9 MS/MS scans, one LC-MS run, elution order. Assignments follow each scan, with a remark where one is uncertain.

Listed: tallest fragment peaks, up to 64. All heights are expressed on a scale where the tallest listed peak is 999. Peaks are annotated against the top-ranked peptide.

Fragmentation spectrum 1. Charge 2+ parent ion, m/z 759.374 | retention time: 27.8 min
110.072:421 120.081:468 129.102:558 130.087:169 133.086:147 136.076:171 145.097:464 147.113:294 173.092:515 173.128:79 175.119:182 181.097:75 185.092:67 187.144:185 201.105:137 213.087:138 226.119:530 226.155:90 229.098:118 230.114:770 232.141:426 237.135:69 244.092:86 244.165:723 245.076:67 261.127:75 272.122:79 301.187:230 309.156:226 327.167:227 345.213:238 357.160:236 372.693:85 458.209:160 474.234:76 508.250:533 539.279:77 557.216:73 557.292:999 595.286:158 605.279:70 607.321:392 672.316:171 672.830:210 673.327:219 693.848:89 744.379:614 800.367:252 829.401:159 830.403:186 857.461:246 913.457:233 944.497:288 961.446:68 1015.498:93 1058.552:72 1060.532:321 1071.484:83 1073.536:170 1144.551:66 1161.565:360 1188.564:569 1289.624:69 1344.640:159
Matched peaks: 175.119 y1 +R; 232.141 y2 +G; 508.250 y4 +FE; 607.321 y5 +V; 744.379 y6 +H; 857.461 y7 +I; 944.497 y8 +S; 1073.536 y9 +E; 1188.564 y10 +D; 1344.640 y12 +GV; 672.830 y12^2; 173.092 b2 +TA; 230.114 b3 +G; 145.097 a2; 237.135 internal HV; 245.076 internal DE; 272.122 internal GVD; 110.072 imm(H); 120.081 imm(F); 673.327 y12^2 M+1
Match: TAGVDESIHVFEGR picked at isotope +1
Reliability: 99%
Modified residues: none; Monoisotopic mass: 1515.7318 Da; Share of listed intensity explained: 44%; Bond coverage: 11 of 13; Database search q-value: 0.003

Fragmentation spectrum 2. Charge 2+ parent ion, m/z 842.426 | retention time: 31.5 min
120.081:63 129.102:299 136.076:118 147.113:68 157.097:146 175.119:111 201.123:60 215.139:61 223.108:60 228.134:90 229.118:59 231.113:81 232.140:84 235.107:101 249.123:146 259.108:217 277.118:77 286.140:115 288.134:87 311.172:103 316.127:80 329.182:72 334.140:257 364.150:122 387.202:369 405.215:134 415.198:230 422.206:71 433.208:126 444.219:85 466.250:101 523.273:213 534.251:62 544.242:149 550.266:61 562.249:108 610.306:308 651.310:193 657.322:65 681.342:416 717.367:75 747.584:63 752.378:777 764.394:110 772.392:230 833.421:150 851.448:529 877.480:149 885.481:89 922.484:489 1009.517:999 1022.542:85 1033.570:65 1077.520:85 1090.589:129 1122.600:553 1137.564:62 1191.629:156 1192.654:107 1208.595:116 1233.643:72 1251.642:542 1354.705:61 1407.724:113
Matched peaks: no assignments
Match: not identified

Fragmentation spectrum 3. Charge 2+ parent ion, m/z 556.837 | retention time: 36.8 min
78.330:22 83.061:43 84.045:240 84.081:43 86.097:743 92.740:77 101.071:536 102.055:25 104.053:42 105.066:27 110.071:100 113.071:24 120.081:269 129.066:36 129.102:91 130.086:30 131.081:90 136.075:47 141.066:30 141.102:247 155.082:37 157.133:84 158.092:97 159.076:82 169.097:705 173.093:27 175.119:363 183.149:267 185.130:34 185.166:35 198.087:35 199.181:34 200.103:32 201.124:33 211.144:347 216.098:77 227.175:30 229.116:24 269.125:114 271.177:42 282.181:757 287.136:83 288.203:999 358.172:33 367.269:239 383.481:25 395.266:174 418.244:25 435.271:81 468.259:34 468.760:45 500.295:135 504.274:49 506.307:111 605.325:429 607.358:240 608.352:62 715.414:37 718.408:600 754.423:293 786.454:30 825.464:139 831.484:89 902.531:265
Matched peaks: no assignments
Match: unidentified

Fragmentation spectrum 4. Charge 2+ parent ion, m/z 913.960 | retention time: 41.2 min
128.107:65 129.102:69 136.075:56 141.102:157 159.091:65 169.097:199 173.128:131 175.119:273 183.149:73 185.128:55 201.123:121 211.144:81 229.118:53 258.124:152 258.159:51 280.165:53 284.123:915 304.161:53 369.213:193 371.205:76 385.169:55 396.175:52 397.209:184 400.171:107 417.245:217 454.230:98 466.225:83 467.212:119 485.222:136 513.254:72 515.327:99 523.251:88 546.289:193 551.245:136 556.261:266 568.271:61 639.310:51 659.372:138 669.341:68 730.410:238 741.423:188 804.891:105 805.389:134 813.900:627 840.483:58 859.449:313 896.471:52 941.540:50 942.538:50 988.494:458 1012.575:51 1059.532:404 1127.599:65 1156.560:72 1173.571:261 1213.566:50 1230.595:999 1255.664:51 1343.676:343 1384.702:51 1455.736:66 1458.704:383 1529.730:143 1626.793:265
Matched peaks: no assignments
Match: unidentified

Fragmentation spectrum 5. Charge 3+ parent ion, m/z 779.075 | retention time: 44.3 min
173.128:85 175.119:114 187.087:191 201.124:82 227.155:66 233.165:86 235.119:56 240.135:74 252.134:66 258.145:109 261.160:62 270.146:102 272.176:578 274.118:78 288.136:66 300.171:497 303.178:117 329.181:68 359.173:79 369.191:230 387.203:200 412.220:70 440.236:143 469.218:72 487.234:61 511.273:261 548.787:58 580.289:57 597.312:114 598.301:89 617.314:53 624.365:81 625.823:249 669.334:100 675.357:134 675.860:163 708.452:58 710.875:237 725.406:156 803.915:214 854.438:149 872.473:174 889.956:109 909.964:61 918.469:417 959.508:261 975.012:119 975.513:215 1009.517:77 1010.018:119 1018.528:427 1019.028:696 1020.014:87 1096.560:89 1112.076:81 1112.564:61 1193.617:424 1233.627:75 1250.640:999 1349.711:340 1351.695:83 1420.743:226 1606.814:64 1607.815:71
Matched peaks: no assignments
Match: no peptide assigned

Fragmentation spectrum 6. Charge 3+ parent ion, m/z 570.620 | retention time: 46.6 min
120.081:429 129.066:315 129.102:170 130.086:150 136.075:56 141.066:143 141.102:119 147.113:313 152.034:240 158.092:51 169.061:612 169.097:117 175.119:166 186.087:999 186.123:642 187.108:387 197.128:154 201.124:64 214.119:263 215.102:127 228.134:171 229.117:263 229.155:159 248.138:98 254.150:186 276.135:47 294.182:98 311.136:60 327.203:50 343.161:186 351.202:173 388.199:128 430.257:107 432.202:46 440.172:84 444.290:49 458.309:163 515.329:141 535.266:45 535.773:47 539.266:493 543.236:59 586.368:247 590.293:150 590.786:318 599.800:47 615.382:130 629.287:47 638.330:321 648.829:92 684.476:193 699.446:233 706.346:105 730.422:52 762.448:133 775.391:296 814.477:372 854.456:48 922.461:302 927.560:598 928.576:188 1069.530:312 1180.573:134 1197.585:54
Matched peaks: 147.113 y1 +K; 294.182 y2 +F; 351.202 y3 +G; 539.266 y5 +GM; 638.330 y6 +V; 775.391 y7 +H; 388.199 y7^2; 922.461 y8 +F; 1069.530 y9 +F; 535.266 y9^2; 1197.585 y10 +Q; 648.829 y11^2 +V; 706.346 y12^2 +D; 186.087 b2 +GQ; 129.102 y1-H2O; 130.086 y1-NH3; 1180.573 y10-NH3; 590.786 y10-NH3^2; 169.061 b2-NH3; 158.092 a2; 187.108 internal DV-CO; 201.124 internal LD-CO; 215.102 internal DV; 228.134 internal VQ; 229.117 internal LD; 248.138 internal QF-CO; 276.135 internal QF; 343.161 internal DVQ; 432.202 internal FFH; 120.081 imm(F); 535.773 y9^2 M+1
Match: GQLDVQFFHVGMGFK
Reliability: 99%
Modified residues: none; Monoisotopic mass: 1708.8395 Da; Share of listed intensity explained: 55%; Bond coverage: 12 of 14; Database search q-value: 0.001; Peptide ends: one end was not made by the enzyme

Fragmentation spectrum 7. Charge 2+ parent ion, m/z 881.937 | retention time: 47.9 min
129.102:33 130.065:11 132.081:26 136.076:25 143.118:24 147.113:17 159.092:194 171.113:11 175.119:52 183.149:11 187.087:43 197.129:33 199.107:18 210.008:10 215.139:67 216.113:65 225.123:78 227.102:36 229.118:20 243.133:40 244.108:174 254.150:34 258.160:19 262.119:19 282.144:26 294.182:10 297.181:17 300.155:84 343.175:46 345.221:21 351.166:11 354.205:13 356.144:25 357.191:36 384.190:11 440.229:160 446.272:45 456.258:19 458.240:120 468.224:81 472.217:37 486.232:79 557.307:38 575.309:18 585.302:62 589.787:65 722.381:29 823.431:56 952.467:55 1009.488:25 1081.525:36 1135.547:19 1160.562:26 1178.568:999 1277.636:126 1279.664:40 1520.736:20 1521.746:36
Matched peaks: 175.119 y1 +R; 345.221 y3 +GL; 575.309 y5 +E(me)S; 722.381 y6 +F; 823.431 y7 +T; 952.467 y8 +E; 1081.525 y9 +E; 1178.568 y10 +P; 589.787 y10^2; 1277.636 y11 +V; 1520.736 y13 +GW; 243.133 b2 +EL; 300.155 b3 +G; 486.232 b4 +W; 585.302 b5 +V; 557.307 y5-H2O; 1160.562 y10-H2O; 225.123 b2-H2O; 282.144 b3-H2O; 468.224 b4-H2O; 215.139 a2; 458.240 a4; 143.118 internal LG-CO; 171.113 internal LG; 197.129 internal VP; 199.107 internal PE-CO; 216.113 internal GW-CO; 227.102 internal PE; 244.108 internal GW; 343.175 internal GWV; 356.144 internal PEE; 357.191 internal LGW; 440.229 internal GWVP; 456.258 internal LGWV; 159.092 imm(W); 1521.746 y13 M+1
Match: ELGWVPEETFE(me)SGLR
Reliability: 30%

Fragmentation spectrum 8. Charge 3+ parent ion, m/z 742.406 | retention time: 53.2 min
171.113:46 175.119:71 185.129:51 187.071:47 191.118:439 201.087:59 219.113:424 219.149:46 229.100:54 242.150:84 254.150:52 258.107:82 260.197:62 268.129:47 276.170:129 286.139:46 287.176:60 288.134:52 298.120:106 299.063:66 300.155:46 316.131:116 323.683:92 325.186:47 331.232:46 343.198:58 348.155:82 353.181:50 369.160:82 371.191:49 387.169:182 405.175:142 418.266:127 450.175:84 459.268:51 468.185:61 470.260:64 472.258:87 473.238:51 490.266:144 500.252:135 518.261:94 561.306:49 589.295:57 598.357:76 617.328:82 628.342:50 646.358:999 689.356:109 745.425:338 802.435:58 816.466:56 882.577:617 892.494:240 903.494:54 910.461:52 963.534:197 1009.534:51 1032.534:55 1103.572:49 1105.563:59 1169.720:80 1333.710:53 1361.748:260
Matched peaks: no assignments
Match: no confident match

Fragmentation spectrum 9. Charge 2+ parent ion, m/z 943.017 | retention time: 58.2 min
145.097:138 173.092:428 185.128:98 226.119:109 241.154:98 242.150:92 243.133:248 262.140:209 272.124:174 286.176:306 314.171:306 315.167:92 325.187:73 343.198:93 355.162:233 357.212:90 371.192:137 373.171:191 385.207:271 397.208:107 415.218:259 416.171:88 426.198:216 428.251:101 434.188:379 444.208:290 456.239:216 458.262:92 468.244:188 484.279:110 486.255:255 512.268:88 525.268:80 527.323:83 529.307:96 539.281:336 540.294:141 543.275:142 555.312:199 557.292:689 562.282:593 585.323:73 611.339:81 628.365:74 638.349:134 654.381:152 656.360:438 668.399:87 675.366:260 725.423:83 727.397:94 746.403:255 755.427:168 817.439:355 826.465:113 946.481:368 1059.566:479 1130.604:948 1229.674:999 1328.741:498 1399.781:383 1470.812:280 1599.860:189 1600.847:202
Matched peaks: no assignments
Match: no peptide assigned

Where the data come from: Digested with trypsin. Acquisition instrument: Q Exactive.